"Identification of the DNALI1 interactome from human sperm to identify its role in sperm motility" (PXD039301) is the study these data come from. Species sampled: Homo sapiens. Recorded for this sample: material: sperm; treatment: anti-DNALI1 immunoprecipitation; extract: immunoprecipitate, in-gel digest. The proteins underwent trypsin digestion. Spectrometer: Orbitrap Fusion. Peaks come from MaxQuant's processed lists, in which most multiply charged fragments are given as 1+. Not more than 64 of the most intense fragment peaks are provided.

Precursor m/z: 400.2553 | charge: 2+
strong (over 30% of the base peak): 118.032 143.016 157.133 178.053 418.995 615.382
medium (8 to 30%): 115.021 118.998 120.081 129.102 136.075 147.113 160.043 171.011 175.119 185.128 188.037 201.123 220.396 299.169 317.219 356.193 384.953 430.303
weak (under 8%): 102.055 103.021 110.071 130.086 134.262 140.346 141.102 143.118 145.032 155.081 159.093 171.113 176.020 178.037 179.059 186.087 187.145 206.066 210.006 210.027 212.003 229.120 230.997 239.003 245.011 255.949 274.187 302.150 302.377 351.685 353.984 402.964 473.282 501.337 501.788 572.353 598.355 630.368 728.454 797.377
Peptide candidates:
* ALNAIVAK [fairly high]
Calculated mass: 798.4963 Da; Intensity explained: 32%; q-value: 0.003; Protein: Cerebellar degeneration-related protein 2-like (CDR2L, Q86X02); Residues: 321-328; Species: Homo sapiens; Precursor neutral mass: 798.496 Da; Termini: one end was not made by the enzyme; Residues the ladder does not order: A1-L2, V6-A7
Annotation: 129.102 is y1-H2O, 130.086 is y1-NH3, 147.113 is y1, 157.133 is a2, 185.128 is b2, 201.123 is y2-NH3, 299.169 is b3, 317.219 is y3, 430.303 is y4, 501.337 is y5, 598.355 is y6-NH3, 615.382 is y6